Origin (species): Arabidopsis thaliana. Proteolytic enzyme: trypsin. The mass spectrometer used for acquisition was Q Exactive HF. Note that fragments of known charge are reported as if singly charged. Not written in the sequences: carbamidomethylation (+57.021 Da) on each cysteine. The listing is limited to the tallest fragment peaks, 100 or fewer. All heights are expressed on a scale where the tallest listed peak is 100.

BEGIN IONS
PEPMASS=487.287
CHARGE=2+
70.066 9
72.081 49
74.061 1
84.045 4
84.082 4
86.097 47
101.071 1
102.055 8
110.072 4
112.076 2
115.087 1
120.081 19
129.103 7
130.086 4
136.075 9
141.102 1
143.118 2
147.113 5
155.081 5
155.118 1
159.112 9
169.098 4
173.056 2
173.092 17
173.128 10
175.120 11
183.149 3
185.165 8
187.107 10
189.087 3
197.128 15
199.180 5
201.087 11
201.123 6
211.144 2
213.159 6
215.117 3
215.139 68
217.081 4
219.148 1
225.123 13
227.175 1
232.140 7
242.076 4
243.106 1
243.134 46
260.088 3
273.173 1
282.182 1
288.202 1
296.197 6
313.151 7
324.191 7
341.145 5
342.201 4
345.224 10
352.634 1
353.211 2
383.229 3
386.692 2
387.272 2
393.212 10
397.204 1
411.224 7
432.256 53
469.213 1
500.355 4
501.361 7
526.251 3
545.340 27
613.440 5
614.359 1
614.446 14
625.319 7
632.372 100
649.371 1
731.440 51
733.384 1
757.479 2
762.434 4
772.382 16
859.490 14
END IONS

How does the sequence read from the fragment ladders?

With a charge of 2+, the precursor at m/z 487.287 amounts to 972.559 Da as a neutral molecule.

Starting from water plus a proton (19.018), the y series reads from the C-terminus:
y1 175.120: +156.102 = R
y2 232.140: +57.020 = G
y3 345.224: +113.084 = L/I
y4 432.256: +87.032 = S
y5 545.340: +113.084 = L/I
y6 632.372: +87.032 = S
y7 731.440: +99.068 = V
Delta (MH+ - last y): 242.13 = possibly E + L/I, or K + N (order not shown)

In the b series, reading runs from the N-terminus and begins at a proton (1.007):
b2 243.134: +242.127 = possibly E + L/I, or K + N (order not shown)
b3 342.201: +99.067 = V

Together the steps give {242.127}VSLSLGR, with each open stretch written as its mass. Any L could be I.

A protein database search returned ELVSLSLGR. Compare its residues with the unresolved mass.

EL accounts for the 242.127 gap (calc. 242.127).
Calculated mass 972.560 Da; observed 972.559 Da.

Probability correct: 99%
Ions assigned:
y1 175.120
y2 232.140
y3 345.224
y4 432.256
y5 545.340
y5(2+) 273.173
y6 632.372
y7 731.440
b2 243.134
b3 342.201
y2-NH3 215.117
y6-H2O 614.359
b2-H2O 225.123
b3-H2O 324.191
b4-H2O 411.224
a1 102.055
a2 215.139
int(VS-CO) 159.112
int(VS-H2O) 169.098
int(SL-CO) 173.128
int(LV-CO) 185.165
int(VS) 187.107
int(SL) 201.123
int(LV) 213.159
imm. V 72.081
imm. E-H2O 84.045
imm. L/I 86.097